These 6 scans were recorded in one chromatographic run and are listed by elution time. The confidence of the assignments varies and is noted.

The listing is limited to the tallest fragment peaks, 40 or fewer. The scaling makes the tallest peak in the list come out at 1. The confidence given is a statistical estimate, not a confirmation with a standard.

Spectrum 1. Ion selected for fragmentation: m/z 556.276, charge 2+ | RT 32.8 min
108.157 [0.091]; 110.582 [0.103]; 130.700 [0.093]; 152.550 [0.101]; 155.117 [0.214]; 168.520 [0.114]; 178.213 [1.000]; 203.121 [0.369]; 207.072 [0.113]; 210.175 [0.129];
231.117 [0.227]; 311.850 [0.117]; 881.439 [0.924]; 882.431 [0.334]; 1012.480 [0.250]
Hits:
1. VMYEK(gg)EAK 0.70
2. VMYEKEAK(gg) 0.20
These differ only in where the modification sits.
Interpreted peaks (first sequence): a2 (203.121); b2 (231.117); y6 (881.439); y7 (1012.480)

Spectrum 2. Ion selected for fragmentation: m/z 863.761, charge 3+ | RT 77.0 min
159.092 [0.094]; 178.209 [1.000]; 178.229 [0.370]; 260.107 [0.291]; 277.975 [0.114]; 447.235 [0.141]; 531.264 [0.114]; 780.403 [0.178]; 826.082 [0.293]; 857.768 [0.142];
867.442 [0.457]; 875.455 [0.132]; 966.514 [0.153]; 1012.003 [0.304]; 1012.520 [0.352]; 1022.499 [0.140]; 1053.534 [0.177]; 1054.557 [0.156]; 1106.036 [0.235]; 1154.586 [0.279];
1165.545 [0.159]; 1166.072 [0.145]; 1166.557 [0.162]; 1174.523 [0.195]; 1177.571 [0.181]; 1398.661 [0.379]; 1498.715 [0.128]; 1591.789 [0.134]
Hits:
1. MQSALK(gg)TFAVDETSVSGYIYHK 0.90
Mods: a diglycine remnant of ubiquitin on K6
Molecular formula: C115H177N29O37S
Interpreted peaks: b2 (260.107); y3 (447.235); b5 (531.264); y6 (780.403); precursor-H2O(3+) (857.768); y7 (867.442); y8 (966.514); y9 (1053.534); y10 (1154.586); y12 (1398.661)

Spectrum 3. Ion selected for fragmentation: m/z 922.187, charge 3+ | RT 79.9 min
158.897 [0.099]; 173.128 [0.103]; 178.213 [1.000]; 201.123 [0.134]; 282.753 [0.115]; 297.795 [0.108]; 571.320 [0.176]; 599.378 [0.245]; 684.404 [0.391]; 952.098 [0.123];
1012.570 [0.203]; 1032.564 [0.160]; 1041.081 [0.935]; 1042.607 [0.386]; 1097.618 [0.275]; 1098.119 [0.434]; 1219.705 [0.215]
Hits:
1. SLQK(gg)IGPILDNSTLQSEVKPILEK 0.90
Mods: a diglycine remnant of ubiquitin on K4
Molecular formula: C122H210N32O40
Interpreted peaks: a2 (173.128); b2 (201.123); b4 (571.320); y5 (599.378); b5 (684.404); y18(2+) (1012.570); y19-NH3(2+) (1032.564); y19(2+) (1041.081); y9 (1042.607); y20(2+) (1097.618); y20(2+) isotope (1098.119)

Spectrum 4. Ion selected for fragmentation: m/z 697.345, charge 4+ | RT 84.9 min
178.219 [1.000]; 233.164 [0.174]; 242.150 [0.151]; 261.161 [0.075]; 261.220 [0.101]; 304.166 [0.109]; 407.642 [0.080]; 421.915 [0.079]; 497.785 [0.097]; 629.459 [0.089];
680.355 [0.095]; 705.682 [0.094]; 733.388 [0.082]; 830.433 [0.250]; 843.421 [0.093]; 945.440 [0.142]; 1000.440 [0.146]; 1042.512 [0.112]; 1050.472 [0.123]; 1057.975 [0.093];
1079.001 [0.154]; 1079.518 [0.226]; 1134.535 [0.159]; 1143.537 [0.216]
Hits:
1. IQASTMAFK(gg)QM(ox)EQISQFLQAAER 0.45
2. IQASTM(ox)AFK(gg)QMEQISQFLQAAER 0.15
These differ only in where the modification sits.
Interpreted peaks (first sequence): b2 (242.150); y2 (304.166); y16(2+) (1042.512); y18-H2O(2+) (1134.535); y18(2+) (1143.537)

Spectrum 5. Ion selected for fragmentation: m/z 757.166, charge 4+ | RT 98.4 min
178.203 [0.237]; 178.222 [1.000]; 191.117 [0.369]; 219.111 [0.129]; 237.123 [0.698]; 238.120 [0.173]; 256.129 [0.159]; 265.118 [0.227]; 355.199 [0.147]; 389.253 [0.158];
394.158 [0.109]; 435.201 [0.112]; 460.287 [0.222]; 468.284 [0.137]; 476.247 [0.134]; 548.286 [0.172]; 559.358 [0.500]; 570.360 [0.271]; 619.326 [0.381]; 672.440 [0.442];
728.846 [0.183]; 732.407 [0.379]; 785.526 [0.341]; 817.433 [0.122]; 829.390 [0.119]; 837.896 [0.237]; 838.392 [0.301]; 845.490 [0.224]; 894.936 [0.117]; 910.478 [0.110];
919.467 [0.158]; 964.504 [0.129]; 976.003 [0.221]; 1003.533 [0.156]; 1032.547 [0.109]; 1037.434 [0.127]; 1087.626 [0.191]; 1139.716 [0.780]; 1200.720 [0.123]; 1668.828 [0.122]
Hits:
1. AFSEADMERPLQELGLVPSAVLIVAK(gg)K 0.75
2. AFSEADMERPLQELGLVPSAVLIVAKK(gg) 0.15
These differ only in where the modification sits.
Interpreted peaks (first sequence): a2 (191.117); b2 (219.111); internal PSA-H2O (238.120); internal PSA (256.129); internal VPSA (355.199); y2 (389.253); y3 (460.287); internal PSAVL (468.284); y4 (559.358); y10(2+) (570.360); y5 (672.440); y6 (785.526); b15-NH3(2+) (829.390); b15(2+) (837.896); b15(2+) isotope (838.392); b9 (1037.434); y10 (1139.716)

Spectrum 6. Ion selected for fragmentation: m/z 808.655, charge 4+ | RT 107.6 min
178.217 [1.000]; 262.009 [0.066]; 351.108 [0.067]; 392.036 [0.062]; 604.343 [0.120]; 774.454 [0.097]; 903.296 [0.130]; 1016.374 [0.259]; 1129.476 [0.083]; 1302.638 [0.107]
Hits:
1. NHEC(cam)C(cam)MAILLSQIVFIEEQAAGIGK(gg)SAK 0.60
Interpreted peaks: b5(2+) (351.108); y5 (604.343); y7 (774.454); b7 (903.296); b8 (1016.374); b9 (1129.476)

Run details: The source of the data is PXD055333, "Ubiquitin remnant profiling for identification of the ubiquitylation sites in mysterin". Source organism: Homo sapiens. Recorded for this sample: strain: HEK293T; material: cells; genotype: mysterin RING finger and RZ finger mutant (H4014N/H4509A) overexpression; extract: K-ε-GG ubiquitin remnant peptide enrichment. The digestion used trypsin. The fragmentation method was HCD, and the measurements were made on Orbitrap Fusion Lumos.